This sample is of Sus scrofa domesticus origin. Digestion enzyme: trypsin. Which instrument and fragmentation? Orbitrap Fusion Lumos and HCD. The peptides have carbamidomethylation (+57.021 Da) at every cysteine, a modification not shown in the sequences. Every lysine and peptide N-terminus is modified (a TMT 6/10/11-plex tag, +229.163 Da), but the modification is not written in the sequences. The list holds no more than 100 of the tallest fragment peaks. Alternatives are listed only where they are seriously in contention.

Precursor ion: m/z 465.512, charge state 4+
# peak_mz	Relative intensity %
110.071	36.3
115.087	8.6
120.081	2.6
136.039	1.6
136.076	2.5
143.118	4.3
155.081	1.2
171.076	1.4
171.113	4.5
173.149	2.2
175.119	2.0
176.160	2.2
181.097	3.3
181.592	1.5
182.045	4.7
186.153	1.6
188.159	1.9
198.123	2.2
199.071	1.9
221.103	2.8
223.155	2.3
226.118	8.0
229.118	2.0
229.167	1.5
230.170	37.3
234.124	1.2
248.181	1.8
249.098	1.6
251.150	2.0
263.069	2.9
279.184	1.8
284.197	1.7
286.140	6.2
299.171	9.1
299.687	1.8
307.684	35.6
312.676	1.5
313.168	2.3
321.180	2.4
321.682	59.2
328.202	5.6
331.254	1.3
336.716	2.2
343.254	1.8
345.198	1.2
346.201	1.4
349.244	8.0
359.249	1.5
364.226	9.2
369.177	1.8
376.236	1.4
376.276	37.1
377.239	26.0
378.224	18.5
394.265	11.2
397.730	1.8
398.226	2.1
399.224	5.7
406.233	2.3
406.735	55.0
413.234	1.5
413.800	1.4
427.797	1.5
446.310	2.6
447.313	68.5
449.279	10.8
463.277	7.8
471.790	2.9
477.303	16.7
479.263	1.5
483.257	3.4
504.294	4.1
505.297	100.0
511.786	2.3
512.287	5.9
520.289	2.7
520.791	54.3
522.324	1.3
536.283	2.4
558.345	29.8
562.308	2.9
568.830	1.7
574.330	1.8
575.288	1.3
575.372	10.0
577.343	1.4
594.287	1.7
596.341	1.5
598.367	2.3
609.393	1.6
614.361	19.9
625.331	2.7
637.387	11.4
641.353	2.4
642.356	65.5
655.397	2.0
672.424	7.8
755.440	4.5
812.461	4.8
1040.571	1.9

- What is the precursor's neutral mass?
  Neutral mass = 4 × (m/z − 1.00728) = 1858.019 Da.

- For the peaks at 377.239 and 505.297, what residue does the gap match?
  gap=128.058; residue=glutamine (Q); residue mass=128.059

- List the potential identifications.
  FQHLGLDM[+15.9949]PQAK
ID confidence: 0.99

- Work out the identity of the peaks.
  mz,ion
376.276,y1
447.313,y2
575.372,y3
672.424,y4
336.716,y4^2+
377.239,b1
505.297,b2
642.356,b3
321.682,b3^2+
755.440,b4
378.224,b4^2+
812.461,b5
406.735,b5^2+
463.277,b6^2+
1040.571,b7
520.791,b7^2+
359.249,y1-NH3
558.345,y3-NH3
655.397,y4-NH3
328.202,y4-NH3^2+
625.331,b3-NH3
312.676,b3-H2O^2+
313.168,b3-NH3^2+
397.730,b5-H2O^2+
511.786,b7-H2O^2+
349.244,a1
477.303,a2
614.361,a3
143.118,int(LG-CO)
171.113,int(LG)
198.123,int(PQ-CO)
223.155,int(HL-CO)
226.118,int(PQ)
229.118,int(LD)
251.150,int(HL)
263.069,int(DM[+15.9949])
284.197,int(LGL)
286.140,int(GLD)
399.224,int(LGLD)
110.071,imm. H
120.081,imm. F
230.170,cleaved tag

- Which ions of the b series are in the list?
  b1, b2, b3, b4, b5, b6 and b7.